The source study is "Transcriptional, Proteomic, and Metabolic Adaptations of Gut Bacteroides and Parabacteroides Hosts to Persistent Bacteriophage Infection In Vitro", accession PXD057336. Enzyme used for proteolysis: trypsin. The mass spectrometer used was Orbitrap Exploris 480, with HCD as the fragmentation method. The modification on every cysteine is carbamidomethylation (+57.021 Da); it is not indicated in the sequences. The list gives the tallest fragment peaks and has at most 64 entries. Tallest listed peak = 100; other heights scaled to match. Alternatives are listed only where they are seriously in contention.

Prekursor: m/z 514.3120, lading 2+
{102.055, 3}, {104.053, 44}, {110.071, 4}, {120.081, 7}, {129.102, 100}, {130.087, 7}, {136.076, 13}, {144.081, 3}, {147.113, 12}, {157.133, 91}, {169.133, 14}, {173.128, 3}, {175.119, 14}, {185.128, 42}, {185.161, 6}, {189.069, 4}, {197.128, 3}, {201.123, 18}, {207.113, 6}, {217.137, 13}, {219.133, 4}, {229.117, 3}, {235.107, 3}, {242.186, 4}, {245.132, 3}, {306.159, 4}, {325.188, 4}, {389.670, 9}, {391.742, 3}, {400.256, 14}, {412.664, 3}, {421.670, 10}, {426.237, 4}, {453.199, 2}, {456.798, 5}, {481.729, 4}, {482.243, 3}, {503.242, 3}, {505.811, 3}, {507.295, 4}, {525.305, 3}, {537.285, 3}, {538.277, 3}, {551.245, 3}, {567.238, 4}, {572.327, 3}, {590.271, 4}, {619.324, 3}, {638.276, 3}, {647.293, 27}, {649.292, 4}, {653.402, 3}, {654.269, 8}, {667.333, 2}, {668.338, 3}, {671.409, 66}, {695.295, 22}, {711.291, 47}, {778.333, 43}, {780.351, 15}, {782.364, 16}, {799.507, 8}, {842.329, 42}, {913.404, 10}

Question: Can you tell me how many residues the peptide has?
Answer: It has 9 residues.

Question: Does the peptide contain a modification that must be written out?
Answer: Negative.

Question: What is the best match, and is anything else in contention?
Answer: DLKPVQTVK [95%]

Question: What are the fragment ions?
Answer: 147.11 y1 | 671.41 y6 | 799.51 y7 | 400.26 y7++ | 456.80 y8++ | 229.12 b2 | 129.10 y1-H2O | 130.09 y1-NH3 | 653.40 y6-H2O | 391.74 y7-NH3++ | 201.12 a2